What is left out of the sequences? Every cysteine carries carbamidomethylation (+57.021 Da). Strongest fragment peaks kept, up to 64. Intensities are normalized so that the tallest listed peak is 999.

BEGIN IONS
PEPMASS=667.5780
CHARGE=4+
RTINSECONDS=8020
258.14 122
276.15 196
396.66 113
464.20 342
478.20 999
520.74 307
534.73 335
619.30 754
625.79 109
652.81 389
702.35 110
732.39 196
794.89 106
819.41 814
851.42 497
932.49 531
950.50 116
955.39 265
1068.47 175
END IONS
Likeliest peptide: LTQHIEEVEGQVTQEGHFTIDEK (confidence 90%)
Molecular formula: C115H179N31O42; Share of listed intensity explained: 32%; Bond coverage: 6 of 22; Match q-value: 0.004; Organism: Pseudomonas putida
What each peak is: 276.15 -> y2 | 652.81 -> y11 2+ | 702.35 -> y12 2+ | 794.89 -> y14 2+ | 851.42 -> b7 | 950.50 -> b8 | 258.14 -> y2-H2O | 932.49 -> b8-H2O
Probable co-eluting peptide: TMHNHGNYIISLGNLCR, charge 3, m/z 667.32; its peaks: 619.30 -> y5 | 732.39 -> y6 | 819.41 -> y7 | 955.39 -> b8 | 1068.47 -> b9

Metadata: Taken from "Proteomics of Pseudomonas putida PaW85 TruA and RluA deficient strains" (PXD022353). The sample comes from Pseudomonas putida KT2440. Experimental condition: strain: PaW85 (KT2440 isogenic); material: whole cells; genotype: wild type; medium: M9 glucose + casamino acids; time: mid-log phase. Protein digestion was performed with trypsin. Acquisition was done on LTQ Orbitrap XL.